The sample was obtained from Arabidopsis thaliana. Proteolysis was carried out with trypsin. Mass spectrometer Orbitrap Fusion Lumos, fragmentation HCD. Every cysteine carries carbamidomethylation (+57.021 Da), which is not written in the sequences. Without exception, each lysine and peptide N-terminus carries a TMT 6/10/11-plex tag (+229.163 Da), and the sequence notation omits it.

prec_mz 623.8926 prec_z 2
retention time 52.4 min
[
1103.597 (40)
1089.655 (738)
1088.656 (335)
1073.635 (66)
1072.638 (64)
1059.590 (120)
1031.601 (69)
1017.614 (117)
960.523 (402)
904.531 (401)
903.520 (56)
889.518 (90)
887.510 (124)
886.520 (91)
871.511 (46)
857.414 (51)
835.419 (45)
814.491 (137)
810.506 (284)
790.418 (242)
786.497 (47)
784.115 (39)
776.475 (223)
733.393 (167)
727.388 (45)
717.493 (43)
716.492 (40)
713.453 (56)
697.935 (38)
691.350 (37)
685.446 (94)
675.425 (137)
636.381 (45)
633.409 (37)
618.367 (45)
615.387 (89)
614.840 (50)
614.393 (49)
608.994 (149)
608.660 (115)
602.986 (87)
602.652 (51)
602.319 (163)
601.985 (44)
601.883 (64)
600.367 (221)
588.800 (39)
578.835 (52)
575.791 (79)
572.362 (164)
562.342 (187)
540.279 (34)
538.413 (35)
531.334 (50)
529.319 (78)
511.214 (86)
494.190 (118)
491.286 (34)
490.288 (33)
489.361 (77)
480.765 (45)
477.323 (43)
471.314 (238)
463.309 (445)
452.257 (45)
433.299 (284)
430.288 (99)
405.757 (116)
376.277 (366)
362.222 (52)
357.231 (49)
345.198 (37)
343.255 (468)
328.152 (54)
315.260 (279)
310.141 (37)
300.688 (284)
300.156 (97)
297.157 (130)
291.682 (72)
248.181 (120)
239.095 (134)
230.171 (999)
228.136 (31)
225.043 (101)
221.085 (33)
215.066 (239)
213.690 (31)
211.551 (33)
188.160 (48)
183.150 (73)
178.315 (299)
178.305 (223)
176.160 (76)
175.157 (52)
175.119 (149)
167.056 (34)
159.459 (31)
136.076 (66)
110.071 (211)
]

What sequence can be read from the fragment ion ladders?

Taking the precursor at m/z 623.8926 with its charge of 2+, we get a neutral mass of 1245.771 Da.

y ladder (C-terminus first), start = water + proton (19.018):
y1 376.277: +357.259 = K(+229.16)
y2 433.299: +57.022 = G
y3 562.342: +129.043 = E
y4 675.425: +113.083 = L/I
y5 776.475: +101.050 = T
y6 904.531: +128.056 = Q
Delta (MH+ - last y): 342.25 = L/I with the terminal +229.16

b ladder (N-terminus first), start = proton (1.007):
b1 343.255: +342.248 = L/I with the terminal +229.16
b2 471.314: +128.059 = Q
b3 572.362: +101.048 = T
b4 685.446: +113.084 = L/I
b5 814.491: +129.045 = E
b6 871.511: +57.020 = G
Between the last b ion and the whole peptide (MH+ - H2O): 357.26 = K(+229.16)

Result: IQTLEGK, 1245.770 Da (calculated). The masses do not tell L from I, so that choice is not read from the ladders.

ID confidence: very high
Peak assignments:
  230.17 whole tag
  300.16 LEG internal
  315.26 a1
  343.26 b1
  376.28 y1
  433.30 y2
  471.31 b2
  562.34 y3
  572.36 b3
  675.43 y4
  685.45 b4
  776.48 y5
  786.50 a5
  814.49 b5
  871.51 b6
  886.52 y6-H2O
  887.51 y6-NH3
  904.53 y6